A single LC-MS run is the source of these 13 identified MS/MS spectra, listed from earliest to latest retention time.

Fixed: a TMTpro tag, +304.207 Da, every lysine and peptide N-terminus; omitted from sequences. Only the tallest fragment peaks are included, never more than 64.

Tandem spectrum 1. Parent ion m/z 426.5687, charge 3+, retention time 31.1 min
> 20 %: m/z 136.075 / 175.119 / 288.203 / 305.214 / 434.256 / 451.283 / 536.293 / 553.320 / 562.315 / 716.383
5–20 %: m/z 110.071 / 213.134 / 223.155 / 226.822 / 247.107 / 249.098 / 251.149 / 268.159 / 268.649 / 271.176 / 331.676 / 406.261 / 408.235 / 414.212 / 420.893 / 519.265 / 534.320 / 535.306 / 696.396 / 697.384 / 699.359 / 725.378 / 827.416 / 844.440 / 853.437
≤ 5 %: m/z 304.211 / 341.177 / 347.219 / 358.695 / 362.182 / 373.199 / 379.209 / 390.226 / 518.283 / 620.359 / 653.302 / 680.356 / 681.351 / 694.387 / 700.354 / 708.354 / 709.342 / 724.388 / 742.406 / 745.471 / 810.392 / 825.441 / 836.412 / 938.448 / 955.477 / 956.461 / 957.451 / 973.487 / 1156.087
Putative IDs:
* EQYQHLR (confident)
Molecular formula: C50[13C]7H89N15[15N]2O16
Monoisotopic mass: 1276.6849 Da
Peak annotations: imm(H) 110.07, imm(Y) 136.08, y1 175.12, y3^2 213.13, int HL-28 223.16, int HL 251.15, y4-17^2 268.65, y2-17 271.18, y2 288.20, intact tag 305.21, y5^2 358.70, int QHL 379.21, a1 406.26, y3-17 408.24, y6-17^2 414.21, precursor-17^3 420.89, b1 434.26, a2 534.32, y4-18 535.31, y4-17 536.29, y4 553.32, b2 562.32, a3 697.38, y5-17 699.36, b3-17 708.35, y5 716.38, b3 725.38, a4 825.44, y6-17 827.42, b4-17 836.41, y6 844.44, b4 853.44

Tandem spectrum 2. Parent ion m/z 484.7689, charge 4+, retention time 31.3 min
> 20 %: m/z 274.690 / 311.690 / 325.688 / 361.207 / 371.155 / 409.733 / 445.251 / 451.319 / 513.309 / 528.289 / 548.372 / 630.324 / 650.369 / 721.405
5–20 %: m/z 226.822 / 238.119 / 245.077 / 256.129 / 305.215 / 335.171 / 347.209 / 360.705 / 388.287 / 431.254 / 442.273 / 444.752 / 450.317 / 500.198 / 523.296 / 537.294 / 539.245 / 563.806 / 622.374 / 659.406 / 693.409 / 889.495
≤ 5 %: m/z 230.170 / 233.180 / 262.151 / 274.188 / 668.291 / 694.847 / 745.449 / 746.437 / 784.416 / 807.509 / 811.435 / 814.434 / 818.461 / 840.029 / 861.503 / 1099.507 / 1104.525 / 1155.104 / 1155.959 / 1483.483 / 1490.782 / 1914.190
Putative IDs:
* HAHAPAPSADEPK (confident)
Molecular formula: C73[13C]14H136N20[15N]4O25
Monoisotopic mass: 1935.0460 Da
Peak annotations: int APS-18 238.12, int DE 245.08, int APS 256.13, y2^2 274.69, intact tag 305.22, b3^2 325.69, b4^2 361.21, int PSAD 371.16, b5^2 409.73, b1 442.27, b6^2 445.25, y1 451.32, int PSADE 500.20, b2 513.31, b8-18^2 528.29, b8^2 537.29, int PAPSAD 539.25, y2 548.37, b9-18^2 563.81, a3 622.37, b10^2 630.32, b3 650.37, y3-18 659.41, a4 693.41, b11^2 694.85, b4 721.41, b5 818.46, a6 861.50, b6 889.50

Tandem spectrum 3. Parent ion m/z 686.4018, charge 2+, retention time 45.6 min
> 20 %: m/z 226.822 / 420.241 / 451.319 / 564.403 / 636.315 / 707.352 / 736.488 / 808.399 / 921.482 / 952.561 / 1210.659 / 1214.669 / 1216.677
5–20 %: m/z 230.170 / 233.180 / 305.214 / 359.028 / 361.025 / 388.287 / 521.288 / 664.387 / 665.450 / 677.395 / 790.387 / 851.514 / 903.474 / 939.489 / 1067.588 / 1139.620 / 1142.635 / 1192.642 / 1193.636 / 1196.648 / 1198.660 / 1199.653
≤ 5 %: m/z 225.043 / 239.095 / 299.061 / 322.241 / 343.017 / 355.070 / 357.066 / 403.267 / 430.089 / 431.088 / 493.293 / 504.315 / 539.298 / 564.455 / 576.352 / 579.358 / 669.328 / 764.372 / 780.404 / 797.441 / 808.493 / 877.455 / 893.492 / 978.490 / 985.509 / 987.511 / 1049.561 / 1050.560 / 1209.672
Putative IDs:
* DTDATLK (confident)
Molecular formula: C47[13C]14H104N10[15N]4O20
Monoisotopic mass: 1370.7902 Da
Peak annotations: intact tag 305.21, b1 420.24, y1 451.32, a2 493.29, b2 521.29, y2 564.40, b3 636.32, y3 665.45, precursor-18^2 677.40, b4 707.35, y4 736.49, a5 780.40, b5-18 790.39, b5 808.40, y5 851.51, a6 893.49, b6-18 903.47, b6 921.48, y6 952.56

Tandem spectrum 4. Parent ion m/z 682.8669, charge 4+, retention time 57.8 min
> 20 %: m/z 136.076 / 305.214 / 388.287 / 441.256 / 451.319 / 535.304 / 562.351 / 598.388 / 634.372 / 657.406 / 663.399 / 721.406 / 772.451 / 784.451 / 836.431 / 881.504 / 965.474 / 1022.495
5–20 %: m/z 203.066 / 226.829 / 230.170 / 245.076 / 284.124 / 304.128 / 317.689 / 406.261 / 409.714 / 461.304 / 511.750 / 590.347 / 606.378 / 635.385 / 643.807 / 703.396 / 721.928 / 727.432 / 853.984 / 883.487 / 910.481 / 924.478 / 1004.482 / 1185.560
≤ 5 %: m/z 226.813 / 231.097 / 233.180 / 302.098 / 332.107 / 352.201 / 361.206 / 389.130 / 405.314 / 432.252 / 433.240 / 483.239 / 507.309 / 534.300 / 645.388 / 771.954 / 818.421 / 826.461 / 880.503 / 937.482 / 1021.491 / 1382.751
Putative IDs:
* TEVSDEGYTEKPGEFK (confident)
Molecular formula: C103[13C]21H193N21[15N]6O40
Monoisotopic mass: 2727.4425 Da
Peak annotations: imm(Y) 136.08, int SD 203.07, int TE 231.10, int DE 245.08, int PGE 284.12, int DEG 302.10, intact tag 305.21, int SDE 332.11, int SDEG 389.13, b1 406.26, y5-18^2 432.25, y5^2 441.26, y1 451.32, a2 507.31, b2 535.30, int EK 562.35, y2 598.39, a3 606.38, b3 634.37, int TEK-18 645.39, y6^2 657.41, int TEK 663.40, b4-18 703.40, b4 721.41, y7^2 721.93, y3 727.43, y8^2 772.45, y4 784.45, b5-18 818.42, int YTEK 826.46, b5 836.43, y9^2 853.98, y5 881.50, b11^2 924.48, a6 937.48, b6 965.47, b7-18 1004.48, b7 1022.50, b8 1185.56

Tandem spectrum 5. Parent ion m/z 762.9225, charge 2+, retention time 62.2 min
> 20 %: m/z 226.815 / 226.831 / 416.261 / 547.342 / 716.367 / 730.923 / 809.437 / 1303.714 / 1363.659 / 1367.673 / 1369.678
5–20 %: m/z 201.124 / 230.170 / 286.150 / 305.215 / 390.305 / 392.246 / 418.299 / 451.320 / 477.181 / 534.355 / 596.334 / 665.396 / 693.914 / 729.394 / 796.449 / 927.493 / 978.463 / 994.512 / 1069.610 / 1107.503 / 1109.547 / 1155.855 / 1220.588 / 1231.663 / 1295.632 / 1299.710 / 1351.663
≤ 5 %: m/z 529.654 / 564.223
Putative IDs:
* SGFTVMM[+15.9949]K (probable)
Molecular formula: C55[13C]14H115N11[15N]4O18S2
Monoisotopic mass: 1523.8337 Da
Peak annotations: intact tag 305.22, b1 392.25, y1 451.32, y2-64 534.36, b3 596.33, y3-64 665.40, y3 729.39, precursor-64^2 730.92, b5 796.45, b6 927.49

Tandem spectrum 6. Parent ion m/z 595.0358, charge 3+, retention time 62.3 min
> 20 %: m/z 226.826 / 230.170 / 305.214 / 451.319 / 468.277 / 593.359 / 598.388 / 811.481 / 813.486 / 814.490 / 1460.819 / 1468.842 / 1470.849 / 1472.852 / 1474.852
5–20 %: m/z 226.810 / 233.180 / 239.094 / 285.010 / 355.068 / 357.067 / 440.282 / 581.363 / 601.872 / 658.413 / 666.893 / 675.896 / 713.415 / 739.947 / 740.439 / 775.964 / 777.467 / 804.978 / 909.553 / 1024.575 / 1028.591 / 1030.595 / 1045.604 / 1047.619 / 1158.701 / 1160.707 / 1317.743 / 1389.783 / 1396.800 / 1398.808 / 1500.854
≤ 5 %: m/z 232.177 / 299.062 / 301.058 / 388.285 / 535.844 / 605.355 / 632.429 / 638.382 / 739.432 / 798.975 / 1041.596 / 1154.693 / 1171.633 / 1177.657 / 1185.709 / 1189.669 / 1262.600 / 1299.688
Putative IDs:
* YLGKDFK (confident)
Molecular formula: C66[13C]21H138N12[15N]6O20
Monoisotopic mass: 1782.0861 Da
Peak annotations: intact tag 305.21, a1 440.28, y1 451.32, b1 468.28, b4^2 535.84, b2 581.36, b5^2 593.36, y2 598.39, y5^2 601.87, b3 638.38, y6^2 658.41, b6^2 666.89, y3 713.42, b5 1185.71

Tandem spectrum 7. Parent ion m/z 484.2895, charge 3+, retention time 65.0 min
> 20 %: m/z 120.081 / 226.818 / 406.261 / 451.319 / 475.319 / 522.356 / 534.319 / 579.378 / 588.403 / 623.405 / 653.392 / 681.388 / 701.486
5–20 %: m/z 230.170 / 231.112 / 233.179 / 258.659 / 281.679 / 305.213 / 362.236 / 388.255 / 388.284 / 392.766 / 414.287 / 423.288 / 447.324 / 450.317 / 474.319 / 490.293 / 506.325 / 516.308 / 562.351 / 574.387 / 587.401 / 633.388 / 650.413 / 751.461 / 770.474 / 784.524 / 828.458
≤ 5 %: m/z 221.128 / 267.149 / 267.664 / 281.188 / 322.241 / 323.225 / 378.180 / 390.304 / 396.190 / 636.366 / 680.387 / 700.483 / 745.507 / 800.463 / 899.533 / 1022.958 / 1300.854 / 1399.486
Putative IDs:
* TQFFTAK (confident)
Molecular formula: C56[13C]14H109N11[15N]4O17
Monoisotopic mass: 1449.8477 Da
Peak annotations: imm(F) 120.08, intact tag 305.21, int FFT-18 378.18, int FFT 396.19, b1 406.26, y1 451.32, a2 506.33, b2-18 516.31, y2 522.36, b2 534.32, y3 623.41, a3 653.39, b3 681.39, y4 770.47, a4 800.46, b4 828.46, y5-18 899.53
Probably co-isolated: GIILTAQK (3+), giving b2 475.32, y2 579.38, b3 588.40, y3 650.41, b4 701.49, y4 751.46

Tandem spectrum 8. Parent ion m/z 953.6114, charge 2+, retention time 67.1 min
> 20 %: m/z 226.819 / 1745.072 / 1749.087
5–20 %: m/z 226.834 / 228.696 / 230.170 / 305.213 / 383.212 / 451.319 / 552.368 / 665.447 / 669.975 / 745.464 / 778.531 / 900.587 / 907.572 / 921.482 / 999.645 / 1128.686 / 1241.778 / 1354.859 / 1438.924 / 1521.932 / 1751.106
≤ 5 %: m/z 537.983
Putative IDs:
* YKVELITK (confident)
Molecular formula: C71[13C]21H155N13[15N]6O22
Monoisotopic mass: 1905.2121 Da
Peak annotations: intact tag 305.21, y1 451.32, y2 552.37, y3 665.45, y4 778.53, b2 900.59, y5 907.57, b3 999.65, b4 1128.69, b5 1241.78, b6 1354.86, y7 1438.92

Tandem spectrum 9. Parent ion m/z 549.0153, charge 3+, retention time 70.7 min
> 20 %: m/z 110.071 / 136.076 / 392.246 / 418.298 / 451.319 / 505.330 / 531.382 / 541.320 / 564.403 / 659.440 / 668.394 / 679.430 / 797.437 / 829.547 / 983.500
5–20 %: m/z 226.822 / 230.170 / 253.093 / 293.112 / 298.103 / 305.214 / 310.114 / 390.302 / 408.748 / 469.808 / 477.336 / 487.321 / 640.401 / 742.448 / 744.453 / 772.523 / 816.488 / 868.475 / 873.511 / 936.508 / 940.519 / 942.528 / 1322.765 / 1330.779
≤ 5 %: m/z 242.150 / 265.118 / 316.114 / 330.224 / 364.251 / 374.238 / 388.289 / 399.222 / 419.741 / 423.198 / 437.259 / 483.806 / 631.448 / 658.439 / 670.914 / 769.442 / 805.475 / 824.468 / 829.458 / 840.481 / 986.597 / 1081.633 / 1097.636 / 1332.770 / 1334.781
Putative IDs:
* LIQLGHDLK (confident)
Molecular formula: C63[13C]14H131N15[15N]4O19
Monoisotopic mass: 1644.0220 Da
Peak annotations: imm(H) 110.07, intact tag 305.21, int GHD 310.11, a1 390.30, y4^2 408.75, b1 418.30, int LGHD 423.20, y5^2 437.26, y1 451.32, b6^2 483.81, b2 531.38, b7^2 541.32, y2 564.40, a3 631.45, b3 659.44, y3 679.43, b4 772.52, y4 816.49, b5 829.55, y5 873.51, y6 986.60, b7 1081.63, y7-17 1097.64

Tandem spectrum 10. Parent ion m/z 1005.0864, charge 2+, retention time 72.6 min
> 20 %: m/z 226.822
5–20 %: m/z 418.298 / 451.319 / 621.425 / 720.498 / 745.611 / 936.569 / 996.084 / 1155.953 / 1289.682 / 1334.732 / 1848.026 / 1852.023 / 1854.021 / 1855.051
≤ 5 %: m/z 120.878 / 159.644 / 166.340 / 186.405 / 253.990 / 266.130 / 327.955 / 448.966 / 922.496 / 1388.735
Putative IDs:
* LGTVFGGHSEVGLK (probable)
Molecular formula: C79[13C]14H151N19[15N]4O25
Monoisotopic mass: 2008.1603 Da
Peak annotations: b1 418.30, y1 451.32, y3 621.43, y4 720.50, y6 936.57, precursor-18^2 996.08, b10 1289.68, y10 1334.73, b11 1388.74

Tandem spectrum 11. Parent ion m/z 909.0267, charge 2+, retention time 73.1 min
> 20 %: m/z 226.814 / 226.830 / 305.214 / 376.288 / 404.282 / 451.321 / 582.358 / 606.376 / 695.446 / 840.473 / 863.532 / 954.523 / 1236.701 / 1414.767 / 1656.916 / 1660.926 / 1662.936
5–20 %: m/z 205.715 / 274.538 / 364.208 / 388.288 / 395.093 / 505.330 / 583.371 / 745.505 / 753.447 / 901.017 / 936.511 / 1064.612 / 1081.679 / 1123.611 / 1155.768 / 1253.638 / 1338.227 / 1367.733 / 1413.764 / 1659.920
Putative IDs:
* VTTFSNPALMK (confident)
Molecular formula: C70[13C]14H139N15[15N]4O22S
Monoisotopic mass: 1816.0414 Da
Peak annotations: intact tag 305.21, a1 376.29, b1 404.28, y1 451.32, b2 505.33, y2 582.36, b3 606.38, y3 695.45, b4 753.45, b5 840.47, y5 863.53, b6-18 936.51, b6 954.52, y7 1064.61, y10 1413.76

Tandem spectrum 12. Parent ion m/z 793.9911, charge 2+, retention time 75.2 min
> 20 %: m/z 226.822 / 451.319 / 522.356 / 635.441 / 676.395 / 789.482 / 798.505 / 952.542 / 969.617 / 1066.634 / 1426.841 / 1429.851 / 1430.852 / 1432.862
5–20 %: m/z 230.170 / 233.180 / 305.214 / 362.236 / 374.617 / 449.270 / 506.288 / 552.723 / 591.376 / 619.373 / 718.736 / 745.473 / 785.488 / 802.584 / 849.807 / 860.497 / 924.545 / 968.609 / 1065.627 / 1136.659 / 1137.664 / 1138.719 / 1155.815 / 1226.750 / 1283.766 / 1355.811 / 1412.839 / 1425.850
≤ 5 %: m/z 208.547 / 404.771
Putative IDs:
* GSGLGLYLAK (confident)
Molecular formula: C61[13C]14H125N13[15N]4O19
Monoisotopic mass: 1585.9689 Da
Peak annotations: intact tag 305.21, b1 362.24, b2 449.27, y1 451.32, b3 506.29, y2 522.36, a4 591.38, b4 619.37, y3 635.44, b5 676.40, b6 789.48, y4 798.51, a7 924.55, b7 952.54, y6 968.61, y6 M+1 969.62, b8 1065.63, b9 1136.66, y8 1138.72

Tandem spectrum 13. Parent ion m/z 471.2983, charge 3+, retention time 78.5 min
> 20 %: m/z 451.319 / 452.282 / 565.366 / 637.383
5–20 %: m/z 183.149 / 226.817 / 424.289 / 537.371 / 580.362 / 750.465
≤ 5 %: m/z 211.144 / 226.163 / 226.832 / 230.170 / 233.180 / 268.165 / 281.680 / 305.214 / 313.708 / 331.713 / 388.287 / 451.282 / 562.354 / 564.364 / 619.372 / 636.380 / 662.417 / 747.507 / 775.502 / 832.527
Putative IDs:
* FLPLGEK (confident)
Molecular formula: C55[13C]14H112N10[15N]4O16
Monoisotopic mass: 1410.8732 Da
Peak annotations: int LP-28 183.15, int LP 211.14, y1^2 226.16, int PLG 268.17, y2-18^2 281.68, intact tag 305.21, a1 424.29, y1 451.32, b1 452.28, a2 537.37, y2-18 562.35, b2 565.37, y2 580.36, y3-18 619.37, y3 637.38, b3 662.42, a4 747.51, y4 750.47, b4 775.50, b5 832.53

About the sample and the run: Sample origin: Bdellovibrio bacteriovorus HD100. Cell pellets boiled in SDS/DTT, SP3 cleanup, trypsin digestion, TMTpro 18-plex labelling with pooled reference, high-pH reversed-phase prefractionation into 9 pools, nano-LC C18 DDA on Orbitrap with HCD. Sample details: strain: HD100 and K-12 MG1655; material: cell pellet; genotype: wild type; medium: Ca/HEPES buffer. Proteins were subjected to digestion with trypsin. The mass spectrometer used for acquisition was Orbitrap Fusion Lumos.